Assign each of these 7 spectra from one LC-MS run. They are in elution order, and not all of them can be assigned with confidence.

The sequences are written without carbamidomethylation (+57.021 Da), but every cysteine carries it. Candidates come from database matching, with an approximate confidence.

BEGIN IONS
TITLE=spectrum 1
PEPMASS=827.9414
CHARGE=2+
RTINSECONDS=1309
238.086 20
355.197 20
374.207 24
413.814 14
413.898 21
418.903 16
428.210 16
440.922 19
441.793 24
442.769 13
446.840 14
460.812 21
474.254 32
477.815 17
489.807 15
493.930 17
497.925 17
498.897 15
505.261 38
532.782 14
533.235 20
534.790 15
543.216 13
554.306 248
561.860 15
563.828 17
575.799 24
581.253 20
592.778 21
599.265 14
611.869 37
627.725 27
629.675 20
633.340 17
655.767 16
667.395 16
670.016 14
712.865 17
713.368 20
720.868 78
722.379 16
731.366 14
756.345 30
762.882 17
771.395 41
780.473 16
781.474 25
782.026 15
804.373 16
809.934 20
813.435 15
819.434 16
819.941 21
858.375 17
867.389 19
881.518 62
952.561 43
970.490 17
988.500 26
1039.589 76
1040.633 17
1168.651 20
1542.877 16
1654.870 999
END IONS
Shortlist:
  ITSADQSATLIGN(-nh3)KPR - fair, 70%
Precursor neutral mass: 1653.868 Da
What each peak is: b4-H2O = 355.197; y5 = 554.306; b6-NH3 = 599.265; y12-NH3 2+ = 633.340; y6 = 667.395; y14 2+ = 720.868; b8-H2O = 756.345; y15-NH3 2+ = 762.882; y15 2+ = 771.395; y7 = 780.473; precursor-NH3 2+ = 819.434; precursor-NH3 2+ 13C = 819.941; b9-NH3 = 858.375; y8 = 881.518; y9 = 952.561; b10-H2O = 970.490; b10 = 988.500; y10 = 1039.589; precursor = 1654.870

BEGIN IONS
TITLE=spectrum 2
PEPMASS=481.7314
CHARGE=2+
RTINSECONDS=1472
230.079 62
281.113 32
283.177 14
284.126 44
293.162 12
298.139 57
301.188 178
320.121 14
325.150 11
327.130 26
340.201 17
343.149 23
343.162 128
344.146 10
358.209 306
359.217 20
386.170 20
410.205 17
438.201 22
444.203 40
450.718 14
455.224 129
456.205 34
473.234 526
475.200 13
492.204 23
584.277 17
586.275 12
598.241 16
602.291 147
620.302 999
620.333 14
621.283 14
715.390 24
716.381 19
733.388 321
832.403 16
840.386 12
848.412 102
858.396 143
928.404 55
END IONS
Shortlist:
  NDIFN(deam)GPGK - firm, 99%
Mass error: -2.3 ppm | From protein: TonB-dependent receptor (CCNA_00210, A0A0H3C4Q2) | Protein positions: 215-223 | Organism: Caulobacter vibrioides | Precursor neutral mass: 961.448 Da | Residues whose order the peaks leave open: P7-K9
What each peak is: b2 = 230.079; y3-H2O = 283.177; y3 = 301.188; b3-H2O = 325.150; int. N(deam)GPG = 327.130; y4-H2O = 340.201; b3 = 343.162; y4 = 358.209; y5-NH3 = 456.205; y5 = 473.234; y6 = 620.302; y7 = 733.388; y8 = 848.412

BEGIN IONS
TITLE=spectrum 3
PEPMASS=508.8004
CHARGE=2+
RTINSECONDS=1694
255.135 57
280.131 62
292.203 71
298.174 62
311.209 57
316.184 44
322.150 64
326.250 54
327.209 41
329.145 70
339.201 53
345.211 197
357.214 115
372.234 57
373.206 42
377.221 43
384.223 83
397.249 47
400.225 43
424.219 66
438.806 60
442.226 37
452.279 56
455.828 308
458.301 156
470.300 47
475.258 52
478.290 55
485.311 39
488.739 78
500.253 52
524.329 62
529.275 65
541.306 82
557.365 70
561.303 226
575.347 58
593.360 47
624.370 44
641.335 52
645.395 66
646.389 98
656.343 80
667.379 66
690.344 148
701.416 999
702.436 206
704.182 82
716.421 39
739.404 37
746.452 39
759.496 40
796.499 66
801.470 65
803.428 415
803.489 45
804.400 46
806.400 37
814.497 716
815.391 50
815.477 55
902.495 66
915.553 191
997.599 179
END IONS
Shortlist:
  TTLGSVLPTK - firm, 99%
Mass error: -5.0 ppm | From protein: TonB-dependent receptor (CCNA_00210, A0A0H3C4Q2) | Protein positions: 682-691 | Organism: Caulobacter vibrioides | Precursor neutral mass: 1015.586 Da | Residues whose order the peaks leave open: P8-K10
What each peak is: b3-H2O = 298.174; b3 = 316.184; y3 = 345.211; int. LGSV = 357.214; b4 = 373.206; b5-H2O = 442.226; y4 = 458.301; b6-H2O = 541.306; y5 = 557.365; y7 = 701.416; y8-H2O = 796.499; y8 = 814.497; y9 = 915.553

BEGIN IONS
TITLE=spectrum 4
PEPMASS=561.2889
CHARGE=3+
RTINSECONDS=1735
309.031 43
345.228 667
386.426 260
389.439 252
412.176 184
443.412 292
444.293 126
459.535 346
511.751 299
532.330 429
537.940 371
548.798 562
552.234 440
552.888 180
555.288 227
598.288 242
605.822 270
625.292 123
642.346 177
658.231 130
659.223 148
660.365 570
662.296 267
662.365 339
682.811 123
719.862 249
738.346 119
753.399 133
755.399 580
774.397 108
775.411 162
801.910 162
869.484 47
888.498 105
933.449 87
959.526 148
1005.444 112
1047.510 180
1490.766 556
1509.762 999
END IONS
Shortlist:
  ATADLNHALN(deam)ESVAVR - firm, 99%
Mass error: +1.0 ppm | From protein: TonB-dependent receptor (CCNA_00028, A0A0H3C5S7) | Protein positions: 204-219 | Organism: Caulobacter vibrioides | Precursor neutral mass: 1680.845 Da | Residues whose order the peaks leave open: A1-T2, E11-S12, A14-R16
What each peak is: y3 = 345.228; y4 = 444.293; b10 2+ = 511.751; y10 2+ = 548.798; precursor-H2O 3+ = 555.288; y11 2+ = 605.822; y6-H2O = 642.346; y6 = 660.365; y12 2+ = 662.365; y13 2+ = 719.862; y14 2+ = 755.399; y7 = 775.411; y8 = 888.498; y9 = 959.526; b10-NH3 = 1005.444; y14 = 1509.762

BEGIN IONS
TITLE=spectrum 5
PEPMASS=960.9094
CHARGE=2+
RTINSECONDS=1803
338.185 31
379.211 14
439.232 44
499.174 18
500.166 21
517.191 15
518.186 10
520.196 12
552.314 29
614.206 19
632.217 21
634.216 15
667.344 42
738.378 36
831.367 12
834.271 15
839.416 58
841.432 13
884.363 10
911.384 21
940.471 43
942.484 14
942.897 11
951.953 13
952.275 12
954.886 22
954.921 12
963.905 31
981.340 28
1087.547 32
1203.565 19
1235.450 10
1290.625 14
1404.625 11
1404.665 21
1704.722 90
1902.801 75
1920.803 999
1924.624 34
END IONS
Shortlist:
  TDN(deam)GQDSDFTTADITYR - fair, 80%
  TDNGQ(deam)DSDFTTADITYR - speculative, 15%
From protein: TonB-dependent receptor (CCNA_03444, A0A0H3CDA5) | Protein positions: 336-352 | Organism: Caulobacter vibrioides | Precursor neutral mass: 1919.804 Da
What each peak is for the first candidate: y2 = 338.185; y3 = 439.232; b5-H2O = 499.174; b5-NH3 = 500.166; b5 = 517.191; y4 = 552.314; b6-H2O = 614.206; b6 = 632.217; y5 = 667.344; y6 = 738.378; b8 = 834.271; y7 = 839.416; y8 = 940.471; b9 = 981.340; y9 = 1087.547; y12 = 1404.625; y15 = 1704.722; precursor = 1920.803

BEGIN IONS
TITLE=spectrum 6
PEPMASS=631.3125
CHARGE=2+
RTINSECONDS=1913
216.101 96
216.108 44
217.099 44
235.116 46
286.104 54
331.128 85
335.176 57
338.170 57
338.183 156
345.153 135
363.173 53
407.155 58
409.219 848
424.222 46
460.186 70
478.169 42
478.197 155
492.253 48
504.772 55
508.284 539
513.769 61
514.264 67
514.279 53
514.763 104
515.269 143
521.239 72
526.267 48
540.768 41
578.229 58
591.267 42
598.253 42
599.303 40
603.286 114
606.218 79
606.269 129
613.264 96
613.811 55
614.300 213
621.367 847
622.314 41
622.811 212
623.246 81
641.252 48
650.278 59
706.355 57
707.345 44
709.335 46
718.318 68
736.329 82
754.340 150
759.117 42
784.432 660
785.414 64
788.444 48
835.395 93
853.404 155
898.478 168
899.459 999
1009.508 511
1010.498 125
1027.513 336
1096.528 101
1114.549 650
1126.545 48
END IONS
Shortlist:
  FSQN(deam)YLVAYR - firm, 98%
Mass error: -2.7 ppm | From protein: TonB-dependent receptor (CCNA_01859, A0A0H3C8C8) | Protein positions: 200-209 | Organism: Caulobacter vibrioides | Precursor neutral mass: 1260.610 Da | Residues whose order the peaks leave open: Y9-R10
What each peak is: b2-H2O = 217.099; a3 = 335.176; y2 = 338.183; b3-H2O = 345.153; b3 = 363.173; int. QN(deam)Y = 407.155; y3 = 409.219; b4-H2O = 460.186; b4 = 478.197; y4 = 508.284; y8 2+ = 514.264; a5 = 613.264; y5 = 621.367; precursor-H2O 2+ = 622.314; precursor-NH3 2+ = 622.811; b5-H2O = 623.246; b5 = 641.252; b6-H2O = 736.329; b6 = 754.340; y6 = 784.432; b7-H2O = 835.395; b7 = 853.404; y7 = 899.459; y8-NH3 = 1010.498; y8 = 1027.513; y9-H2O = 1096.528; y9 = 1114.549

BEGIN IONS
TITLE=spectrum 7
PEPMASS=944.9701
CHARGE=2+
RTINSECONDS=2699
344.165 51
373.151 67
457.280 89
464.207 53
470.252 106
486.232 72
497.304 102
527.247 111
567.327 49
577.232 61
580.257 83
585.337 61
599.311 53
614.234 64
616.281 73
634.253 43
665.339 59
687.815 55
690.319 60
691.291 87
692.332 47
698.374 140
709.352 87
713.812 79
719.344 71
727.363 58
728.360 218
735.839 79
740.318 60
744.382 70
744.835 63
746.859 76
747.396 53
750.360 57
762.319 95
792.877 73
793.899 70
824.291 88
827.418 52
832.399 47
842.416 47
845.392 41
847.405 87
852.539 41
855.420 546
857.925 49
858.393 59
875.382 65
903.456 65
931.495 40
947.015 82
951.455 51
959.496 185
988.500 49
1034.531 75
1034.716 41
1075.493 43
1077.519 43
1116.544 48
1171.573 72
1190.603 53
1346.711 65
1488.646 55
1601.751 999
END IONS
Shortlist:
  LNDPSSIQGGFNSGNLLVG - good, 90%
Mass error: -3.7 ppm | From protein: Vitamin B12 receptor (CCNA_01826, A0A0H3C7I0) | Protein positions: 121-139 | Organism: Caulobacter vibrioides | Precursor neutral mass: 1887.926 Da | Residues whose order the peaks leave open: L1-S5, S6-I7, G9-F11, N12-N15, L17-G19
What each peak is: b5 = 527.247; b7-H2O = 709.352; b7 = 727.363; b8 = 855.420; y9-NH3 = 903.456; b10-H2O = 951.455; y10-H2O = 959.496; y11 = 1034.531; b11 = 1116.544; b15 = 1488.646; b16 = 1601.751

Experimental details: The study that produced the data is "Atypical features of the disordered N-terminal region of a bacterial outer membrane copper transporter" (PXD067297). The sample was prepared from Caulobacter vibrioides NA1000. Periplasmic/OM extraction with Zwittergent, FASP digestion with trypsin or trypsin/Glu-C, nanoElute C18 column, timsTOF Pro PASEF, Mascot search. Conditions of this sample: strain: NA1000; medium: PYE. Digest: trypsin. The instrument in this experiment was timsTOF Pro.